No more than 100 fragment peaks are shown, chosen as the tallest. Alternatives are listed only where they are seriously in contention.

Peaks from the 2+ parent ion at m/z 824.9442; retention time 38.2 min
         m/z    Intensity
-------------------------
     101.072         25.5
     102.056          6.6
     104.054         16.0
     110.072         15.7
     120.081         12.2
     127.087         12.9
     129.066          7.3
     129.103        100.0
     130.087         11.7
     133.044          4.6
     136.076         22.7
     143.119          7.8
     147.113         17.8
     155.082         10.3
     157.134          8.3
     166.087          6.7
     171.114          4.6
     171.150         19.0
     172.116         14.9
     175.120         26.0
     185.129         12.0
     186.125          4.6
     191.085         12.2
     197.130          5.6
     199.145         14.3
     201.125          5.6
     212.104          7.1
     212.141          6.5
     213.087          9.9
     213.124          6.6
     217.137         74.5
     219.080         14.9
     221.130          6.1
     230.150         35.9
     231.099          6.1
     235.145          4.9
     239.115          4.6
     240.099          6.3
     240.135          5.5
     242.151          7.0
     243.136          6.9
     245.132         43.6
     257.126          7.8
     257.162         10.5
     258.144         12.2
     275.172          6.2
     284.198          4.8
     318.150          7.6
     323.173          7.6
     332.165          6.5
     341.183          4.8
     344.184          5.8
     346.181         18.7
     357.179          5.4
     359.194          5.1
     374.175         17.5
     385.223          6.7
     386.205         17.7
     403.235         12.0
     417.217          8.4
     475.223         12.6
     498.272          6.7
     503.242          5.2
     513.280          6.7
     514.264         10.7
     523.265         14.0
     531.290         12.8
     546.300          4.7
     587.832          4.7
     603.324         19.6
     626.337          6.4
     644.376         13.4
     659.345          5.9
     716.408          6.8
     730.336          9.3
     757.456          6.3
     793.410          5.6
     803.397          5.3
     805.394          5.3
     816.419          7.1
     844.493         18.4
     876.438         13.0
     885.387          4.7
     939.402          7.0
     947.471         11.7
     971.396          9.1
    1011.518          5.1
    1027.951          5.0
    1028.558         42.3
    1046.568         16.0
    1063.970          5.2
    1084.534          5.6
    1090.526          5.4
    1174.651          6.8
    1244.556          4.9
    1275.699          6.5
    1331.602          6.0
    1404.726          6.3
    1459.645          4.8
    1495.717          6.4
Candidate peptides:
- MLETKW[Oxidation]SLLQQQK 90%
Backbone bonds with an ion: 11 of 12
Protein: Keratin, type II cytoskeletal 8 (KRT8, P05787)
Protein positions: 118-130
Neutral mass: 1647.874 Da
Stretches of unproven order: M1-L2
Marked peaks: Imm-Q = 101.07, Imm-E = 102.06, Imm-M = 104.05, y1-H2O = 129.10, y1-NH3 = 130.09, y1 = 147.11, a2 = 217.14, b2 = 245.13, y2-H2O = 257.16, y2-NH3 = 258.14, y2 = 275.17, int ETK-H2O = 341.18, int LET = 344.18, a3 = 346.18, int ETK = 359.19, b3 = 374.18, y3-H2O = 385.22, y3-NH3 = 386.21, y3 = 403.24, b4 = 475.22, y4-H2O = 513.28, y4-NH3 = 514.26, y4 = 531.29, y9^2 = 587.83, b5 = 603.32, y5 = 644.38, y6 = 757.46, b6 = 805.39, p-NH3^2 = 816.42, y7 = 844.49, y8-H2O = 1028.56, y8 = 1046.57, y9 = 1174.65, y10 = 1275.70, y11 = 1404.73

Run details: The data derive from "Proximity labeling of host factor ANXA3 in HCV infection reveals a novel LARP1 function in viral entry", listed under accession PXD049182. The sample: organism: Homo sapiens; hepatitis C virus; strain: Huh7.5; material: cell lysate streptavidin pull-down; extract: biotinylated proteins, streptavidin enrichment, in-gel trypsin digest. The digest was prepared with trypsin. These are HCD spectra acquired on Q Exactive.